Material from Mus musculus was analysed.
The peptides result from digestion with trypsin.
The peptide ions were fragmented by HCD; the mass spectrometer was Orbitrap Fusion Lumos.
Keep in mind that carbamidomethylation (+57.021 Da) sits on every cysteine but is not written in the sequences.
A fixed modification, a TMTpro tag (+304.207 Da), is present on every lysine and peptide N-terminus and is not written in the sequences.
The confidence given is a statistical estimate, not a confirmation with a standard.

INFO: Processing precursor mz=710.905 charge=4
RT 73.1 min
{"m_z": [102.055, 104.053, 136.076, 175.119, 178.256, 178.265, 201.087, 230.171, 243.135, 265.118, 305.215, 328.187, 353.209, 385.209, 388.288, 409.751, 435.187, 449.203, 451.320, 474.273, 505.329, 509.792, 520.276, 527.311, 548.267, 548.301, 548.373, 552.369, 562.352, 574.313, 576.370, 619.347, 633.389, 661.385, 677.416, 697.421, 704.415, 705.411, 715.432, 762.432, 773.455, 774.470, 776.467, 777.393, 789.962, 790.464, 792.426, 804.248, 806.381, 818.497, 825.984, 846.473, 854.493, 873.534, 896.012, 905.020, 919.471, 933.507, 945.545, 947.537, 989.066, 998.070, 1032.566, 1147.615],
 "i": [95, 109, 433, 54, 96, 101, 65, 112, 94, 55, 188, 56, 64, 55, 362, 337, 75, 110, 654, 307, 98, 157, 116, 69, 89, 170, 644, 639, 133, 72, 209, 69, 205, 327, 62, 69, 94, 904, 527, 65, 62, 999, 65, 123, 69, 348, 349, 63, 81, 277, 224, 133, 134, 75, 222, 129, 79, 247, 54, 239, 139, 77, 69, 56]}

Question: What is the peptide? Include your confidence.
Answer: {"TVAELEAEKAGTVSMYTK": "very strong, 99%"}

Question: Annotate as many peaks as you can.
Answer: 451.320 (y1 +K), 552.369 (y2 +T), 715.432 (y3 +Y), 846.473 (y4 +M), 933.507 (y5 +S), 1032.566 (y6 +V), 505.329 (b2 +TV), 576.370 (b3 +A), 705.411 (b4 +E), 818.497 (b5 +L), 947.537 (b6 +E), 1147.615 (b8 +AE), 790.464 (b9^2 +K), 825.984 (b10^2 +A), 854.493 (b11^2 +G), 905.020 (b12^2 +T), 998.070 (b14^2 +VS), 697.421 (y3-H2O), 896.012 (b12-H2O^2), 945.545 (b13-H2O^2), 989.066 (b14-H2O^2), 548.373 (a3), 677.416 (a4), 201.087 (AE internal), 243.135 (EL internal), 265.118 (YT internal), 562.352 (EK internal), 633.389 (AEK internal), 762.432 (EAEK internal), 102.055 (Imm-E), 104.053 (Imm-M), 136.076 (Imm-Y), 305.215 (whole tag)

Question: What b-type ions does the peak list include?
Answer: b2, b3, b4, b5, b6, b8, b9, b10, b11, b12 and b14.

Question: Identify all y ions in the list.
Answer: y1, y2, y3, y4, y5 and y6.

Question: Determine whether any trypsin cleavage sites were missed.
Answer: After K9; 1 in total.

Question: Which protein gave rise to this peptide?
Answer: NAD(P) transhydrogenase, mitochondrial (Nnt, Q61941), residues 454 to 471.